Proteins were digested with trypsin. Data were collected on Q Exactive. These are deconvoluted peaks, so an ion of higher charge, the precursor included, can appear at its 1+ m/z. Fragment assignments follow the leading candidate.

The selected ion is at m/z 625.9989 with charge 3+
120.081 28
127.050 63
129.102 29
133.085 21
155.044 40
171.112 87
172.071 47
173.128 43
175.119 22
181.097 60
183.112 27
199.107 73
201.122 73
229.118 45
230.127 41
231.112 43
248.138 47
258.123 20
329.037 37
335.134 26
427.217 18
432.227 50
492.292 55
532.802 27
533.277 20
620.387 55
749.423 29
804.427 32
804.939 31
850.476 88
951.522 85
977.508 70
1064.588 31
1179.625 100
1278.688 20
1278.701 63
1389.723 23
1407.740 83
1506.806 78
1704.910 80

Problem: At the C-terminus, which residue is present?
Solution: Arginine (R)

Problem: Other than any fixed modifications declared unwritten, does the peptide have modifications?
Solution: Modifications to report: none.

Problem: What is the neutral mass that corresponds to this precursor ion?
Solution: 1874.975 Da, where the mass equals 3 times (m/z − 1.00728).

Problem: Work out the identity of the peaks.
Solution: 175.12: y1 +R; 492.29: y4 +GLF; 620.39: y5 +K; 749.42: y6 +E; 850.48: y7 +T; 951.52: y8 +T; 532.80: y9^2 +L; 1179.63: y10 +D; 1278.70: y11 +V; 1407.74: y12 +E; 1506.81: y13 +V; 804.43: y14^2 +T; 1704.91: y15 +P; 172.07: b2 +GN; 1389.72: y12-18; 155.04: b2-17; 171.11: int(GL); 173.13: int(TV-28); 181.10: int(PT-18); 183.11: int(TV-18); 199.11: int(PT); 201.12: int(TV); 229.12: int(VE); 427.22: int(PTVE); 120.08: imm. F

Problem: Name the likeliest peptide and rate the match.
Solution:
#1 GNPTVEVDLTTEKGLFR - secure, 99%